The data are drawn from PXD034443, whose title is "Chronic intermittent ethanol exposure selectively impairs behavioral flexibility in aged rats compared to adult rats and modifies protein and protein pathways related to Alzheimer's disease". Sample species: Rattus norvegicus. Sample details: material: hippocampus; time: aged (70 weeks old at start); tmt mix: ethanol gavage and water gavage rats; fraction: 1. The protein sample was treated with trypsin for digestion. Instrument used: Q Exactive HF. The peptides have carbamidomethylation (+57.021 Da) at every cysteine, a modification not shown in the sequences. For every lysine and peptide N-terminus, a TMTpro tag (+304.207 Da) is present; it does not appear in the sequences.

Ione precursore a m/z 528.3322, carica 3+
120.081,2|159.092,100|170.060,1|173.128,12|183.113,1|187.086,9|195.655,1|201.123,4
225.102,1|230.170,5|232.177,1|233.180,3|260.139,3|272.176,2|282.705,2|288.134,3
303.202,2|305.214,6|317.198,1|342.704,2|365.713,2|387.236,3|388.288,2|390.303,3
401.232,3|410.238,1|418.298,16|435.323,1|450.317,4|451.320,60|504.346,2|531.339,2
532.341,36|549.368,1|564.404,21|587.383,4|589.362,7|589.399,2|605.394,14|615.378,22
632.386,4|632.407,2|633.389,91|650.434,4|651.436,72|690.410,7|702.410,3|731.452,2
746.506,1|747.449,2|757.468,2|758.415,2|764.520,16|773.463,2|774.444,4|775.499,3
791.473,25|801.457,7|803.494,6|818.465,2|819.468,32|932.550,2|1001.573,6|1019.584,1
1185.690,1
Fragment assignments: y1 = 451.320, y2 = 564.404, y2++ = 282.705, y3 = 651.436, y4 = 764.520, b1 = 418.298, b2 = 532.341, b3 = 633.389, b4 = 819.468, b5 = 932.550, b6 = 1019.584, y4-H2O = 746.506, b3-H2O = 615.378, b4-H2O = 801.457, b6-H2O = 1001.573, a1 = 390.303, a2 = 504.346, a3 = 605.394, a4 = 791.473, internal-IS-CO = 173.128, internal-IS-H2O = 183.113, internal-IS = 201.123, internal-TW-CO = 260.139, internal-TW = 288.134, immonium W = 159.092, whole tag = 305.214
Peptide candidates:
1. LNTWISLK (prob. 99%)
Modifications: only the fixed ones
Mass error: +0.5 ppm
Stretches of unproven order: none